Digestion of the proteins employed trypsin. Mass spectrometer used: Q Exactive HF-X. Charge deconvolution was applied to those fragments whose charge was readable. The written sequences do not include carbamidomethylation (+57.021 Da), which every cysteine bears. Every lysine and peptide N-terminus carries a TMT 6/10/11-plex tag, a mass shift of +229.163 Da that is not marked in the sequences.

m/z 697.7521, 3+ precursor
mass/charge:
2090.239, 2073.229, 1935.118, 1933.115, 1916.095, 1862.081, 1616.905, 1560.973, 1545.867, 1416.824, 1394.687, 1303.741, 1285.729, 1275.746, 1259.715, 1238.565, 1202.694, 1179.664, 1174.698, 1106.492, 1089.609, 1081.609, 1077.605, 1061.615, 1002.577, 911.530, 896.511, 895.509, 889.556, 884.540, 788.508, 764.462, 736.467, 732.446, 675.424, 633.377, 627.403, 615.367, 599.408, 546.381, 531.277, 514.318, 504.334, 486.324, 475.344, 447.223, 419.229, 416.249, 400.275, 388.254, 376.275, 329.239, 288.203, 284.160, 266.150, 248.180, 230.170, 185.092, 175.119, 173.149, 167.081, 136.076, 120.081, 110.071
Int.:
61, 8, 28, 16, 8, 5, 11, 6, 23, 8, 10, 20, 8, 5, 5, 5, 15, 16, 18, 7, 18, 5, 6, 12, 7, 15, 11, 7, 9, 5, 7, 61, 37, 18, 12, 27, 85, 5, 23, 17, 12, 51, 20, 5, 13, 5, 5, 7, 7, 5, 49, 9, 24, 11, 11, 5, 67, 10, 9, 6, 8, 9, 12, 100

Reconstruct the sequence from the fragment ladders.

The 3+ precursor at m/z 697.7521 corresponds to a neutral mass of 2090.234 Da.

y series, read from the C-terminus, beginning at water plus a proton (19.018):
y1 376.275: +357.257 = K(+229.16)
y2 475.344: +99.069 = V
y3 546.381: +71.037 = A
y4 675.424: +129.043 = E
y5 788.508: +113.084 = L/I
y6 889.556: +101.048 = T
y ion 1560.973: +671.417 = a gap of unknown composition
Delta mass, final y ion to intact peptide (MH+): 530.27 = tentatively D + W, after taking off the terminal +229.16, order unknown

The b ladder begins at 1.007 (a proton) and is read from the N-terminus:
b1 416.249: +415.242 = W with the terminal +229.16
b2 531.277: +115.028 = D
b4 1002.577: +471.300 = tentatively K(+229.16) + N, order unknown
b5 1089.609: +87.032 = S
b6 1202.694: +113.085 = L/I
b7 1303.741: +101.047 = T
b8 1416.824: +113.083 = L/I
b9 1545.867: +129.043 = E
b10 1616.905: +71.038 = A
Step from the final b ion to the whole peptide (MH+ - H2O): 456.33 = tentatively K(+229.16) + V, order unknown

So far the sequence reads WD(471.300 Da)SLTLEAVK, with masses in place of the unread parts. L = Leu or Ile.

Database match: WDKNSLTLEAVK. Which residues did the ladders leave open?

K[TMT6plex]N weighs 471.301, for the gap of 471.300.
The peptide's calculated mass is 2090.234 Da.

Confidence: 0.99
Interpreted peaks:
230.170  cleaved tag
376.275  y1
388.254  a1
416.249  b1
475.344  y2
531.277  b2
546.381  y3
675.424  y4
788.508  y5
889.556  y6
1002.577  b4
1061.615  a5
1089.609  b5
1174.698  a6
1202.694  b6
1275.746  a7
1285.729  b7-H2O
1303.741  b7
1416.824  b8
1545.867  b9
1560.973  y10
1616.905  b10